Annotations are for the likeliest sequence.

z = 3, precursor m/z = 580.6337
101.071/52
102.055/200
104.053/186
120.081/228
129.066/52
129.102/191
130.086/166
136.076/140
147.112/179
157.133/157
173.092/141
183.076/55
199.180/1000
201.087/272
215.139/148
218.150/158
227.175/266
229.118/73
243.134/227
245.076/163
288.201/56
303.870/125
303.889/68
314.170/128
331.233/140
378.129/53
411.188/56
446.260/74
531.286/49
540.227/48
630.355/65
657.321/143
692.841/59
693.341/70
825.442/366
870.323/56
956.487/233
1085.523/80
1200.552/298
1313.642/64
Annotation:
  147.112 y1
  218.150 y2
  331.233 y3
  446.260 y4
  825.442 y7
  956.487 y8
  1085.523 y9
  1200.552 y10
  1313.642 y11
  657.321 y11(2+)
  692.841 y12(2+)
  227.175 b2
  129.102 y1-H2O
  130.086 y1-NH3
  199.180 a2
  173.092 int(EA-CO)
  183.076 int(EA-H2O)
  201.087 int(EA)
  215.139 int(LE-CO)
  229.118 int(LD)
  243.134 int(LE)
  245.076 int(DE)
  314.170 int(LEA)
  102.055 imm(E)
  104.053 imm(M)
  693.341 y12(2+) 13C
Top hit: LLEALDEMLT[Formyl]HDIAK
Reliability: good
Modified residues: formylation on T10
Error: -1.1 ppm
Matched intensity: 81%
Species: Homo sapiens
Neutral mass: 1738.879 Da

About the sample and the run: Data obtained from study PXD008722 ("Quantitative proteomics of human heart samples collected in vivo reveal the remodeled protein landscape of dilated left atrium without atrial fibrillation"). Organism: Homo sapiens. Recorded for this sample: material: right atrium biopsy; clinical group: mitral valve regurgitation; fraction: 12. Proteins were subjected to digestion with trypsin. Which instrument and fragmentation? Q Exactive and HCD.